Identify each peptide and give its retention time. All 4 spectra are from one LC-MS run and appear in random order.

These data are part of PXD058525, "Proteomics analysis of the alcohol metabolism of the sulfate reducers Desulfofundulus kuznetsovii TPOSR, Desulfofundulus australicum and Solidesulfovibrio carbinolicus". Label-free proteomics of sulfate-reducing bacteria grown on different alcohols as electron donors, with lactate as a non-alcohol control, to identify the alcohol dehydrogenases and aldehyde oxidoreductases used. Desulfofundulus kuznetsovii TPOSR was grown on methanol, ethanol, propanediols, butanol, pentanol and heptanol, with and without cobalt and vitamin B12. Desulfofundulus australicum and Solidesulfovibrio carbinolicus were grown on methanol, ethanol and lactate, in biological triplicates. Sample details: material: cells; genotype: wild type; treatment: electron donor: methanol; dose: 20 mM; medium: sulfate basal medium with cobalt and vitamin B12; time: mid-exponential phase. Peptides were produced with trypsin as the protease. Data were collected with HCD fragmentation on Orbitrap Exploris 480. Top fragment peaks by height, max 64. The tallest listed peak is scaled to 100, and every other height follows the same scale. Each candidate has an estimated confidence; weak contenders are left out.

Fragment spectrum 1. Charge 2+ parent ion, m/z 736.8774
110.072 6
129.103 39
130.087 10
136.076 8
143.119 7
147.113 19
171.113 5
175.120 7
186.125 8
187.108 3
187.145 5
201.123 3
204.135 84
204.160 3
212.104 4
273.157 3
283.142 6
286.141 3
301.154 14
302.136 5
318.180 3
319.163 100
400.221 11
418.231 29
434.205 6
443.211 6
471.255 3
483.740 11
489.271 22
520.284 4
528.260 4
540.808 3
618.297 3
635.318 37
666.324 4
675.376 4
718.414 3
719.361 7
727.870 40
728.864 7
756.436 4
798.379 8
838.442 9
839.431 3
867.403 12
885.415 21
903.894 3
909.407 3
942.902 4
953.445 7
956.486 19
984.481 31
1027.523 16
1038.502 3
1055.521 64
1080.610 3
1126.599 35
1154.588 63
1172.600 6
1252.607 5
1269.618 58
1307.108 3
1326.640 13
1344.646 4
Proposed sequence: RSLYDYSVAVN[Deamidated]GK - 99%
Assignments:
147.11 y1
204.14 y2
319.16 y3
418.23 y4
489.27 y5
675.38 y7
838.44 y8
520.28 b4
635.32 b5
798.38 b6
885.42 b7
443.21 b7^2
984.48 b8
1055.52 b9
528.26 b9^2
1154.59 b10
1269.62 b11
1326.64 b12
129.10 y1-H2O
130.09 y1-NH3
186.13 y2-H2O
187.11 y2-NH3
301.15 y3-H2O
302.14 y3-NH3
400.22 y4-H2O
618.30 b5-NH3
867.40 b7-H2O
434.21 b7-H2O^2
483.74 b8-H2O^2
1038.50 b9-NH3
1252.61 b11-NH3
956.49 a8
1027.52 a9
1126.60 a10
727.87 prec-H2O^2
143.12 int VA-CO
171.11 int VA
201.12 int SL
286.14 int AVN[Deamidated]
136.08 immonium Y
Retention time: 23.4 min

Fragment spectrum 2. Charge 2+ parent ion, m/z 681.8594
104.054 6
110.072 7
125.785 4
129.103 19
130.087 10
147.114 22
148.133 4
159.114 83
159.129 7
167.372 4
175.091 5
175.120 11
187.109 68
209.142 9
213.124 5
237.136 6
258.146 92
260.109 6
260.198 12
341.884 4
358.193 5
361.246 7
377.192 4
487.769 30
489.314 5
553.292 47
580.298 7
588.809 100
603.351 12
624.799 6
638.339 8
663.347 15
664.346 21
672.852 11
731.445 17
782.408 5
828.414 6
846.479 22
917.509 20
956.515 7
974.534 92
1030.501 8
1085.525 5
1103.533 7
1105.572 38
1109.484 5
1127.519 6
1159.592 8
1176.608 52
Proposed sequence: SVAMGADKNQTLK - 99%
Assignments:
147.11 y1
260.20 y2
361.25 y3
603.35 y5
731.45 y6
846.48 y7
917.51 y8
974.53 y9
487.77 y9^2
1105.57 y10
553.29 y10^2
1176.61 y11
588.81 y11^2
638.34 y12^2
187.11 b2
258.15 b3
129.10 y1-H2O
130.09 y1-NH3
956.52 y9-H2O
1159.59 y11-NH3
580.30 y11-NH3^2
159.11 a2
672.85 prec-H2O^2
260.11 int AMG
104.05 immonium M
Retention time: 11.5 min

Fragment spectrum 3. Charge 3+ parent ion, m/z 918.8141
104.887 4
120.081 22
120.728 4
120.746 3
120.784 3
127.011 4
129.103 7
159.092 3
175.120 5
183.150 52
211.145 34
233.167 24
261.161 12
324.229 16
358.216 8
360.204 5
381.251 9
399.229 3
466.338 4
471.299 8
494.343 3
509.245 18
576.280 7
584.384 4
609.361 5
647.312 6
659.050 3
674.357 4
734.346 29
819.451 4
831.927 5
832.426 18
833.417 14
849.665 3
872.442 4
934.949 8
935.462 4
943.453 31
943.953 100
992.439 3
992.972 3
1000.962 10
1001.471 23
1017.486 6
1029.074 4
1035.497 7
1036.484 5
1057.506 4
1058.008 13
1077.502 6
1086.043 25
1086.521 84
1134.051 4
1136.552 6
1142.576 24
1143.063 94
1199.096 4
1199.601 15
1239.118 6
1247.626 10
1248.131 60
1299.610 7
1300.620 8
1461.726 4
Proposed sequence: FLPILGIDPARFDYTW[Oxidation]VSASEGQR - 90%
Assignments:
175.12 y1
360.20 y3
576.28 y5
647.31 y6
734.35 y7
833.42 y8
1035.50 y9
1136.55 y10
1299.61 y11
943.45 y16^2
1000.96 y17^2
1057.51 y18^2
1142.58 y20^2
1199.10 y21^2
1247.63 y22^2
261.16 b2
358.22 b3
471.30 b4
584.38 b5
1017.49 y9-H2O
509.25 y9-H2O^2
934.95 y16-NH3^2
992.44 y17-NH3^2
1077.50 y19-NH3^2
1134.05 y20-NH3^2
1239.12 y22-NH3^2
233.17 a2
324.23 int LPI
381.25 int PILG
399.23 int LGID
609.36 int PILGID
120.08 immonium F
159.09 immonium W
1001.47 y17^2 isotope
1300.62 y11 isotope
Retention time: 46.8 min

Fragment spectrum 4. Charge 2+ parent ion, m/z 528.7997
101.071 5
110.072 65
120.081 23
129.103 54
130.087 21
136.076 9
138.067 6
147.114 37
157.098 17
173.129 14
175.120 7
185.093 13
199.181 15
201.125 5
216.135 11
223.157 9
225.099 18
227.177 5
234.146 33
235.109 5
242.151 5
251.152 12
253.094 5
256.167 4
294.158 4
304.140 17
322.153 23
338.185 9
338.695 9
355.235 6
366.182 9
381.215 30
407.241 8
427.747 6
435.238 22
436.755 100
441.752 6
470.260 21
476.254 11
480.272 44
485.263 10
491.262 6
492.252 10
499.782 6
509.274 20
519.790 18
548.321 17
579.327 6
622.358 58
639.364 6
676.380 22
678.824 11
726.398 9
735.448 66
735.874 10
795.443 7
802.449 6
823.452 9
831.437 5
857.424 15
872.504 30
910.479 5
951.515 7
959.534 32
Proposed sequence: PSHLLQFSK - 99%
Assignments:
147.11 y1
234.15 y2
381.22 y3
509.27 y4
622.36 y5
735.45 y6
872.50 y7
436.76 y7^2
959.53 y8
480.27 y8^2
185.09 b2
322.15 b3
435.24 b4
548.32 b5
676.38 b6
338.70 b6^2
823.45 b7
910.48 b8
129.10 y1-H2O
130.09 y1-NH3
216.14 y2-H2O
491.26 y4-H2O
492.25 y4-NH3
427.75 y7-H2O^2
304.14 b3-H2O
157.10 a2
294.16 a3
407.24 a4
519.79 prec-H2O^2
199.18 int LL-CO
223.16 int HL-CO
225.10 int SH
227.18 int LL
235.11 int FS
242.15 int LQ
251.15 int HL
338.19 int SHL
355.24 int LLQ
476.25 int LQFS
101.07 immonium Q
110.07 immonium H
120.08 immonium F
Retention time: 25.6 min